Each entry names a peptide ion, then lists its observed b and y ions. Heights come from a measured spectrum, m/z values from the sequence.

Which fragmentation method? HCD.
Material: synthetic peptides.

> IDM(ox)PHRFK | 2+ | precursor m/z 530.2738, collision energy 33
684.394;100 y5,
416.218;27 y6²⁺,
229.118;24 b2,
342.701;23 y5²⁺,
473.732;19 y7²⁺,
294.181;17 y2,
587.341;17 y4,
450.282;14 y3,
946.456;11 y7,
147.113;9 y1,
376.154;9 b3,
831.429;7 y6,
766.366;4 b6,
383.687;3 b6²⁺

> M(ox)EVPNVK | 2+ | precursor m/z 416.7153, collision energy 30
457.277;100 y4,
556.345;25 y5,
277.085;15 b2,
376.154;14 b3,
147.113;12 y1,
246.181;8 y2,
685.388;8 y6,
360.224;6 y3,
229.142;2 y4²⁺,
343.198;2 y6²⁺

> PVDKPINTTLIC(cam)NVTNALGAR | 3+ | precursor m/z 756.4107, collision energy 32
702.389;100 y7,
1075.531;70 y10,
915.501;57 y9,
801.458;30 y8,
601.342;27 y6,
1079.609;25 b10,
1188.615;24 y11,
303.178;19 y3,
483.766;18 b9²⁺,
540.308;14 b10²⁺,
966.525;14 b9,
197.128;13 b2,
416.262;13 y4,
1192.694;13 b11,
487.299;12 y5,
312.155;11 b3,
440.250;11 b4,
175.119;9 y1,
764.430;8 b7,
865.478;8 b8,
650.387;7 b6,
783.421;5 b14²⁺,
1301.699;5 y12,
246.156;4 y2,
538.269;4 y10²⁺,
596.850;4 b11²⁺,
733.887;4 b13²⁺,
433.243;3 b8²⁺,
676.866;3 b12²⁺,
537.303;2 b5,
752.401;2 y14²⁺,
1036.052;2 y19²⁺,
1352.724;2 b12,
351.698;1 y7²⁺,
1402.747;1 y13,
1466.767;1 b13

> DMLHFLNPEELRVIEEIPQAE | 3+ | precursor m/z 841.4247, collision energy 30
444.209;100 y4,
983.491;100 b16²⁺,
1040.033;55 b17²⁺,
219.098;23 y2,
148.060;21 y1,
497.218;14 b4,
871.413;14 b7,
644.286;13 b5,
757.370;11 b6,
918.969;11 b15²⁺,
1027.531;11 y9,
854.448;10 b14²⁺,
797.906;6 b13²⁺,
347.156;5 y3,
557.293;5 y5,
748.372;4 b12²⁺,
247.075;3 b2,
1152.588;3 b19²⁺

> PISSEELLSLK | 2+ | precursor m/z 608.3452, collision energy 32
1005.546;100 y9,
211.144;26 b2,
347.229;19 y3,
1118.630;19 y10,
147.113;14 y1,
918.514;14 y8,
460.313;9 y4,
573.397;9 y5,
260.197;8 y2,
298.176;8 b3,
702.440;6 y6,
643.293;5 b6,
756.377;5 b7,
831.482;5 y7,
956.494;3 b9

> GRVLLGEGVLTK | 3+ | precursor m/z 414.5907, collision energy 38
426.282;100 b4,
248.160;64 y2,
313.198;50 b3,
214.130;48 b2,
361.245;39 y3,
147.113;33 y1,
517.334;30 y5,
596.388;29 b6,
539.366;18 b5,
703.398;16 y7,
782.452;11 b8,
725.430;7 b7,
460.313;5 y4,
646.377;5 y6